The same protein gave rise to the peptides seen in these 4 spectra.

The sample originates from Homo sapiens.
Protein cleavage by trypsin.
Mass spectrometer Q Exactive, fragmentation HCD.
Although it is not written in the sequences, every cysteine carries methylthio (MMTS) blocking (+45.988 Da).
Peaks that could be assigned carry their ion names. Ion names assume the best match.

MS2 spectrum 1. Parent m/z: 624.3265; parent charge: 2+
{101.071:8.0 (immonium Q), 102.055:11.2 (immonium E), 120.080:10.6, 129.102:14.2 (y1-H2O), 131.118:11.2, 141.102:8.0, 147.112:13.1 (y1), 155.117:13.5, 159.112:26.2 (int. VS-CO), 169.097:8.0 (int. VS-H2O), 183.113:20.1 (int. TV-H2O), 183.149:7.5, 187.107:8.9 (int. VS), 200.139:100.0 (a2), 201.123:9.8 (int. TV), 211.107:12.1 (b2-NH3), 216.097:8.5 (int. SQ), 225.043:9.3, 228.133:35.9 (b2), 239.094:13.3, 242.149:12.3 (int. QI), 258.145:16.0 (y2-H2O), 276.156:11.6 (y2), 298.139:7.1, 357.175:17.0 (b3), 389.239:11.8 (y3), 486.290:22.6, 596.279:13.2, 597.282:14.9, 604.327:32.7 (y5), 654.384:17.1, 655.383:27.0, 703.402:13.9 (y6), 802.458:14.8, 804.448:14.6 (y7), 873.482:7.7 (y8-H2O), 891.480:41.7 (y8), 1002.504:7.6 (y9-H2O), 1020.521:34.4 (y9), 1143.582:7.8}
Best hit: NLESTVSQIEK (0.99)

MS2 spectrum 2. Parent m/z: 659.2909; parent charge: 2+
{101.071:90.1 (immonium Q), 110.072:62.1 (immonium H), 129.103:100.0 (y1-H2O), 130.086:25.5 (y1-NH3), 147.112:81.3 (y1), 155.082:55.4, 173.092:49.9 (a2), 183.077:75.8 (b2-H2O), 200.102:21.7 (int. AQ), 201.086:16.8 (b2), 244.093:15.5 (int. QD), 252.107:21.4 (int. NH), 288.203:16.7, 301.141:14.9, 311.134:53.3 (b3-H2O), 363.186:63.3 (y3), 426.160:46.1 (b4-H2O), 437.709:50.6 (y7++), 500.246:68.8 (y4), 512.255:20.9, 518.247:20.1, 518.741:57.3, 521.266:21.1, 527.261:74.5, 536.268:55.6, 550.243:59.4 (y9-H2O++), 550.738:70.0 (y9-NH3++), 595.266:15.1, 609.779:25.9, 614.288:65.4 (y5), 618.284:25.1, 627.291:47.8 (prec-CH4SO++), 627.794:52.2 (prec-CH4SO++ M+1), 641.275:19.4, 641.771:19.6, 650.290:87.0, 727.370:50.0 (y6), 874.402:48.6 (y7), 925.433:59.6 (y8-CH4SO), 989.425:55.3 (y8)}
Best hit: EAQDM[Oxidation]LNHSEK (0.99)

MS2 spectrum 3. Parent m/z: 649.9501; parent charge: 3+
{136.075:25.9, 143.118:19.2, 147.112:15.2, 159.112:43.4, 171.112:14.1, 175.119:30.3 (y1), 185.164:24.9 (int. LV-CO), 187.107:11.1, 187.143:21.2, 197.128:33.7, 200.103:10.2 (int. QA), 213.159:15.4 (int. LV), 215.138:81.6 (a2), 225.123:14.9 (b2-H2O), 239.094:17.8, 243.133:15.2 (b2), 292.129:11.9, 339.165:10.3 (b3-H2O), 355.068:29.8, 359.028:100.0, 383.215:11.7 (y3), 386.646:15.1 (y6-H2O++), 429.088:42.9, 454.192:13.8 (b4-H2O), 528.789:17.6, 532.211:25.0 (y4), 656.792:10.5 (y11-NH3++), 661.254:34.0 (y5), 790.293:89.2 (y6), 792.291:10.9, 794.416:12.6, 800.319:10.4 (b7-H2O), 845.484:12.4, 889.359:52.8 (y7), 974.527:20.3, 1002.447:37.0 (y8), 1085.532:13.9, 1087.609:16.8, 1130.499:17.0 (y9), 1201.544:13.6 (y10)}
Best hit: ELNDM[Oxidation]QAQLVEECAHR (0.99)

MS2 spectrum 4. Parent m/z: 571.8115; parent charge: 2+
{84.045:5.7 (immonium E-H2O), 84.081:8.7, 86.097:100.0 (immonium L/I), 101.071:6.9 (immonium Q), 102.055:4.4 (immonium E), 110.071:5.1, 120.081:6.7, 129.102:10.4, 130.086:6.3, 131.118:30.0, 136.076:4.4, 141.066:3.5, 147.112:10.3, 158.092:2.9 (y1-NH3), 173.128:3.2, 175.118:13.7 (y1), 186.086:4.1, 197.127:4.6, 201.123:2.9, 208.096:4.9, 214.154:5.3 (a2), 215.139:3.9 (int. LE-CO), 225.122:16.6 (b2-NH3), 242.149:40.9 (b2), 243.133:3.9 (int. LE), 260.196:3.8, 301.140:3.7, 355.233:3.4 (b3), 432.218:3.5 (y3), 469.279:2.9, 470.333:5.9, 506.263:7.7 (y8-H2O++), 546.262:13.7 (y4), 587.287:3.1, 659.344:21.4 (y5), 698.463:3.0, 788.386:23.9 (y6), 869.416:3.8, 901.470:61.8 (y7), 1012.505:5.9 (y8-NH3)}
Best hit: LQLELNQER (0.99)

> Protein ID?
Rho-associated protein kinase 1 (ROCK1, Q13464).

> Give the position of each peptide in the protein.
NLESTVSQIEK (476-486), EAQDMLNHSEK (654-664), LQLELNQER (1037-1045), ELNDMQAQLVEECAHR (1058-1073).

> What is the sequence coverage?
Sequence coverage: 47/1354 residues, 3%.